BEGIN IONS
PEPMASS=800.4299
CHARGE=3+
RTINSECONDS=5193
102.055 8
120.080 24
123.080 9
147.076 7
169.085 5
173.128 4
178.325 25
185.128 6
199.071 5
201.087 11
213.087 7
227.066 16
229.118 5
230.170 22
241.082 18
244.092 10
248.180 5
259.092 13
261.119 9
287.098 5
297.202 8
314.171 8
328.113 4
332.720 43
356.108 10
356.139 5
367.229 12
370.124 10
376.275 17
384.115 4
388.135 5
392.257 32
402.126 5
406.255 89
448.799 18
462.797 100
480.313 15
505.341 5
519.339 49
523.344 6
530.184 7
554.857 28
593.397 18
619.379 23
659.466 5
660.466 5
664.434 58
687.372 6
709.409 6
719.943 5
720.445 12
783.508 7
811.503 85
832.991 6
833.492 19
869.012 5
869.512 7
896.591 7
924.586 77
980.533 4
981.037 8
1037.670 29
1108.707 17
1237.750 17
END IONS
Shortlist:
1. [TMT6plex]-HLLAFLLAELGTSGSIDGNNQ (prob. 99%)
Modified residues: a TMT 6/10/11-plex tag on the N-terminus
Precursor error: -0.7 ppm
Bonds covered: 11 of 20
Protein match: Eukaryotic translation initiation factor 2 subunit 2 (Eif2s2, Q99L45)
Residues: 233-253
Species: Mus musculus
Measured neutral mass: 2398.268 Da
Assigned peaks:
imm E 102.055
imm F 120.080
y1 147.076
internal LA 185.128
internal AE 201.087
internal ID 229.118
whole tag 230.170
y2-NH3 244.092
y2 261.119
internal DGN 287.098
b3²⁺ 297.202
internal LAE 314.171
b4²⁺ 332.720
b1 367.229
b5²⁺ 406.255
b6²⁺ 462.797
b2 480.313
b7²⁺ 519.339
y5-NH3 530.184
b8²⁺ 554.857
b3 593.397
b9²⁺ 619.379
b4 664.434
a5 783.508
b5 811.503
a6 896.591
b6 924.586
b7 1037.670
b8 1108.707
b9 1237.750

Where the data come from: Species: Mus musculus. Experimental condition: strain: C57BL/6J; material: quadriceps muscle; extract: TiO2 phosphopeptide enrichment (acetyl-lysine flow-through); sex: male; mixed groups: young, aged, aged + Corylin, pooled reference. Proteins were subjected to digestion with trypsin. These spectra were measured on Orbitrap Fusion Lumos.